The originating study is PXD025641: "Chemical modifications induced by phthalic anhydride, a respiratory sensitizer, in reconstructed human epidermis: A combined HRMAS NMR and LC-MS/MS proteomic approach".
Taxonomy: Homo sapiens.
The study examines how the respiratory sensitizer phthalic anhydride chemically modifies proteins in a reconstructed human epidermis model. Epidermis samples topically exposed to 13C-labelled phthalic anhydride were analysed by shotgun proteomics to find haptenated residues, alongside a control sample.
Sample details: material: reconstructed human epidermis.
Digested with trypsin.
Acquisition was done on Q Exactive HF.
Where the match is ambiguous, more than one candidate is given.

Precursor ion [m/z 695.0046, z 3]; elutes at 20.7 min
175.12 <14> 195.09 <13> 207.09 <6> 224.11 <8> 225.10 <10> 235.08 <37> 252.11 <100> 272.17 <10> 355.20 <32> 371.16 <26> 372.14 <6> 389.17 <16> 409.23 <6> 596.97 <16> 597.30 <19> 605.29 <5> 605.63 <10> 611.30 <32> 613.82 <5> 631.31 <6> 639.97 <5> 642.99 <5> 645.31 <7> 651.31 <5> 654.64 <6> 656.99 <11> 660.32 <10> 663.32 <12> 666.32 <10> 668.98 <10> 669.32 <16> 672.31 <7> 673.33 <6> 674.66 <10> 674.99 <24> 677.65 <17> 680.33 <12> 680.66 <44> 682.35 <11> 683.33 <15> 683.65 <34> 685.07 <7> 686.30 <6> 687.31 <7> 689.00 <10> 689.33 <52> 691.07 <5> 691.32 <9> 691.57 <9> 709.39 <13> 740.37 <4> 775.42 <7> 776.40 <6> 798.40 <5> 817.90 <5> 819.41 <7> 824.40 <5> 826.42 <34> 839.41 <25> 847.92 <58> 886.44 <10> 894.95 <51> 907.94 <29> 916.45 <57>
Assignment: NHHGSAQEQLR[Deamidated]DGSRHPR - moderate; alternatively NHHGSAQEQ[Deamidated]LRDGSRHPR - very weak; alternatively NHHGSAQ[Deamidated]EQLRDGSRHPR - very weak
Protein: Filaggrin (FLG, P20930)
Species: Homo sapiens
Peak assignments for the leading candidate:
* 175.12 = y1
* 195.09 = b3^2
* 224.11 = a2
* 235.08 = b2-NH3
* 252.11 = b2
* 272.17 = y2
* 355.20 = y6^2
* 371.16 = b3-H2O
* 372.14 = b3-NH3
* 389.17 = b3
* 409.23 = y3
* 611.30 = y16^3
* 656.99 = y17^3
* 689.00 = p-H2O^3
* 689.33 = p-NH3^3
* 709.39 = y6
* 740.37 = y12^2
* 819.41 = y14^2
* 839.41 = y15-NH3^2
* 847.92 = y15^2
* 907.94 = y16-NH3^2
* 916.45 = y16^2